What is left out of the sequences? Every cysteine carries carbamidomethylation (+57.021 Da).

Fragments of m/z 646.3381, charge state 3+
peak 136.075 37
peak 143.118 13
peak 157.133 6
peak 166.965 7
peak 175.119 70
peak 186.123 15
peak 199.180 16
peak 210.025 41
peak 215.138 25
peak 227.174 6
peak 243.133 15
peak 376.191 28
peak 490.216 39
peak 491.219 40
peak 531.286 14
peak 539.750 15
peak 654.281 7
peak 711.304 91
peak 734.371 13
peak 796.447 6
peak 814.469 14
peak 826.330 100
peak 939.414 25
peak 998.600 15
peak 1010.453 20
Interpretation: VKVALDTSIALDGYDSNR
Est. probability: 99%
Calculated mass: 1935.9902 Da
Mass error: +1.2 ppm
Intensity explained: 65%
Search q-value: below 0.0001
Source protein: Sulfate adenylyltransferase subunit 1 (cysNC, Q88NA8)
Location: 394-411
Protein's organism: Pseudomonas putida
Precursor neutral mass: 1935.992 Da
Residues the ladder does not order: V1-S8, S16-N17
Matched peaks:
y1: 175.12
y3: 376.19
y4: 491.22
y5: 654.28
y6: 711.30
y7: 826.33
y8: 939.41
y9: 1010.45
b8: 814.47
b8-18: 796.45
Imm-Y: 136.08

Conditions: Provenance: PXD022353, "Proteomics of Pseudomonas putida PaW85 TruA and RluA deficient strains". This one is from Pseudomonas putida KT2440. Conditions of this sample: strain: PaW85 (KT2440 isogenic); material: whole cells; genotype: wild type; medium: M9 glucose + casamino acids; time: mid-log phase. The enzyme used for digestion was trypsin. MS instrument: LTQ Orbitrap XL.